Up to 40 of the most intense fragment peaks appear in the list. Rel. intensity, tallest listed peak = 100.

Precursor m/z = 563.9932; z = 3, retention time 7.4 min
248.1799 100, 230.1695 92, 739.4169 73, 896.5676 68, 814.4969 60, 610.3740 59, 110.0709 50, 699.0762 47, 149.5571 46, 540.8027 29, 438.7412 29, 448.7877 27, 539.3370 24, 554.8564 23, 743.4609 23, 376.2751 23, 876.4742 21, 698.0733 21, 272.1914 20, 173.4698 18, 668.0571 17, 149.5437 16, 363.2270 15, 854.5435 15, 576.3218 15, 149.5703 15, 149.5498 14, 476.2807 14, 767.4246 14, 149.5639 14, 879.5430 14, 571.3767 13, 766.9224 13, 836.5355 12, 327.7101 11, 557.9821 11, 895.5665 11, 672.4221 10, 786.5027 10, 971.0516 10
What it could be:
- (+229.16)-KAAATAAHEAYK(+229.16) (fair, 65%)
- K(+229.16)AAATAAHEAYK(+229.16) (speculative, 35%)
Protein's organism: Chaetomium thermophilum
Neutral mass: 1688.958 Da
Interpreted peaks, assuming the first: 230.1695 (cleaved tag); 739.4169 (y4); 814.4969 (b7); 610.3740 (y3); 110.0709 (immonium H); 540.8027 (b9^2+); 438.7412 (y5^2+); 539.3370 (y2); 743.4609 (b6); 376.2751 (y1); 876.4742 (y5); 363.2270 (b6-H2O^2+); 576.3218 (b10^2+); 476.2807 (b8^2+); 571.3767 (b4); 327.7101 (b5-H2O^2+); 672.4221 (b5); 786.5027 (a7)

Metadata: Sample organism: Thermochaetoides thermophila. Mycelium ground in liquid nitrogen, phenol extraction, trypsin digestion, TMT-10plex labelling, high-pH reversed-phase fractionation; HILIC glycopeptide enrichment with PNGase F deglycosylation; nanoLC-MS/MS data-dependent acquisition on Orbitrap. Protease used: trypsin. Setup: Q Exactive Plus, HCD.